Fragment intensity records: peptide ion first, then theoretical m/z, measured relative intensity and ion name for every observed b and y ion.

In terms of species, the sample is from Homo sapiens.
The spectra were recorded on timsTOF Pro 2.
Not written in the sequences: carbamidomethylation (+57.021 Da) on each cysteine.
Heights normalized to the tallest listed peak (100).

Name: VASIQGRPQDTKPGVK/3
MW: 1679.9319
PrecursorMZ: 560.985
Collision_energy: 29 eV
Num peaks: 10
258.145 55 b3
303.203 31 y3
400.255 3 y4
591.833 62 y11++
629.398 18 y6
641.349 14 b12++
655.862 72 y12++
755.920 100 y14++
791.439 42 y15++
969.536 17 y9

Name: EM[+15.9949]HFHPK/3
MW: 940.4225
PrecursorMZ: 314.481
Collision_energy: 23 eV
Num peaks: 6
244.166 61 y2
333.180 96 y5++
381.224 100 y3
528.293 59 y4
665.352 58 y5
698.271 86 b5

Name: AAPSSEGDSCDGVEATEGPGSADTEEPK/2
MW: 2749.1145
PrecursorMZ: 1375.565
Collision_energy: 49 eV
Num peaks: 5
603.298 100 y5
715.289 64 b8
1087.490 60 y11
1216.533 94 y12
1534.596 84 b16

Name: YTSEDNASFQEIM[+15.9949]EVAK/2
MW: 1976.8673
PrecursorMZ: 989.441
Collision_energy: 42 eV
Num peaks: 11
352.150 90 b3
446.261 88 y4
593.296 65 y5
596.220 84 b5
710.263 100 b6
781.300 84 b7
835.423 84 y7
963.482 88 y8
1110.550 84 y9
1197.582 48 y10
1532.621 56 b13

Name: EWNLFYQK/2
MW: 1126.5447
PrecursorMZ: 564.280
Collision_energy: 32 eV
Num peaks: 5
438.235 89 y3
585.303 88 y4
698.387 100 y5
812.430 86 y6
998.509 63 y7

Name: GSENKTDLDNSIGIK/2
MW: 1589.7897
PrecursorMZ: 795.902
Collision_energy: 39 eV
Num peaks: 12
430.302 50 y4
516.241 44 b5
617.289 76 b6
631.377 65 y6
732.316 56 b7
746.404 37 y7
859.488 52 y8
960.427 39 b9
974.515 44 y9
1074.470 80 b10
1075.563 100 y10
1161.502 48 b11

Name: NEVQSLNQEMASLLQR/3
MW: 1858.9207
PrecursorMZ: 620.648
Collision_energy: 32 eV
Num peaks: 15
303.178 59 y2
343.161 53 b3
416.262 58 y3
471.220 48 b4
529.346 84 y4
538.282 100 y9++
616.378 71 y5
671.336 65 b6
687.415 82 y6
785.379 43 b7
818.455 55 y7
913.437 33 b8
947.498 66 y8
1042.480 35 b9
1075.556 44 y9

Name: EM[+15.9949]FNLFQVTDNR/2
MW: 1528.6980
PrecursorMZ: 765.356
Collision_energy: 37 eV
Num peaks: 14
277.085 91 b2
289.162 38 y2
404.189 35 y3
505.237 100 y4
538.197 55 b4
604.305 50 y5
651.281 57 b5
732.363 66 y6
798.349 51 b6
879.432 33 y7
926.408 30 b7
992.516 40 y8
1106.559 39 y9
1253.627 45 y10

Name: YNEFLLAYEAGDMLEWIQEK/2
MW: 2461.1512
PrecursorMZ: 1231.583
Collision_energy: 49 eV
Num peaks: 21
278.114 39 b2
404.214 73 y3
407.156 42 b3
517.298 59 y4
554.225 40 b4
667.309 49 b5
703.377 65 y5
780.393 100 b6
832.420 58 y6
851.430 42 b7
945.504 13 y7
1014.493 51 b8
1143.536 19 b9
1191.571 17 y9
1214.573 33 b10
1248.593 31 y10
1271.594 34 b11
1319.630 4 y11
1448.673 30 y12
1611.736 17 y13
1682.773 33 y14

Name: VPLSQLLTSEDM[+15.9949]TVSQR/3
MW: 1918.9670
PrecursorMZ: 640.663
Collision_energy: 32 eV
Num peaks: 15
369.184 41 y6++
390.210 100 y3
489.278 34 y4
525.303 53 b5
590.326 39 y5
638.387 67 b6
737.361 30 y6
751.471 67 b7
852.388 60 y7
852.519 36 b8
862.430 11 y15++
981.431 26 y8
1068.463 9 y9
1169.510 20 y10
1183.620 18 b11

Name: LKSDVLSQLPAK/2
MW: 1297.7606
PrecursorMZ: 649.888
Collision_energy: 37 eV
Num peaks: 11
242.186 96 b2
315.203 100 y3
428.287 61 y4
543.314 75 b5
643.377 58 y6
656.398 77 b6
756.461 49 y7
855.530 34 y8
871.488 85 b8
970.557 66 y9
1057.589 64 y10

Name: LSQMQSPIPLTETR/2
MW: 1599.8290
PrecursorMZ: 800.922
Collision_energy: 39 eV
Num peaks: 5
506.257 100 y4
716.394 90 y6
885.450 60 b8
926.531 86 y8
1013.563 46 y9

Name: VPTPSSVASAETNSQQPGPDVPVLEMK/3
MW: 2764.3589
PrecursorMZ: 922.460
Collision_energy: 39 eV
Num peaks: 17
514.278 62 y9++
569.293 48 b6
591.315 100 y11++
668.361 80 b7
716.401 86 y6
739.398 30 b8
815.470 60 y7
826.430 73 b9
897.468 34 b10
1013.991 50 y19++
1026.510 53 b11
1027.549 26 y9
1084.571 45 y10
1127.558 40 b12
1181.623 40 y11
1309.682 32 y12
1328.633 53 b14